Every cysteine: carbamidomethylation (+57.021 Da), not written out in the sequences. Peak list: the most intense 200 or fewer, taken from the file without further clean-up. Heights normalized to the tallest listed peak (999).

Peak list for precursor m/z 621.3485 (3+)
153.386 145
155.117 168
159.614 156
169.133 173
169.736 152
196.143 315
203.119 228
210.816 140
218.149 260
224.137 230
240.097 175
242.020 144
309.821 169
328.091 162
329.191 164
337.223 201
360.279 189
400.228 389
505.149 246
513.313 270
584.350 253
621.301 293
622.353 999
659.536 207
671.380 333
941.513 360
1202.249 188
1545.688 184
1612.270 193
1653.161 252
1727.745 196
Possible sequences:
1) VMPNAPVIVGGGVSALAPGR (prob. 0.90)
Modified residues: none
Chemical formula: C82H140N24O23S
Backbone bonds with an ion: 6 of 19
Order taken from the database: V1-V9, G10-V13, P18-R20
Fragment assignments:
| m/z | ion |
|---|---|
| 203.119 | a(2) |
| 329.191 | y(3) |
| 400.228 | y(4) |
| 513.313 | y(5) |
| 584.350 | y(6) |
| 671.380 | y(7) |
| 941.513 | y(11) |

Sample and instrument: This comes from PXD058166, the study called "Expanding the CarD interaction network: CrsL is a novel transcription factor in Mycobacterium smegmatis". The sample analysed here came from Mycolicibacterium smegmatis. Anti-FLAG M2 resin immunoprecipitation from lysates, elution with 3x FLAG peptide, tryptic digestion; nanoLC on Acclaim PepMap100 50 cm column coupled to Orbitrap Fusion Lumos, label-free. Sample conditions: material: cells; genotype: CarD-FLAG; treatment: anhydrotetracycline induction; dose: 1 ng/mL anhydrotetracycline; time: stationary phase (24 h); medium: Middlebrook 7H9 with 0.2% glycerol and 0.05% Tween 80; extract: anti-FLAG immunoprecipitation eluate. Protease: trypsin. The measurements used Orbitrap Fusion Lumos as the mass spectrometer and HCD for fragmentation.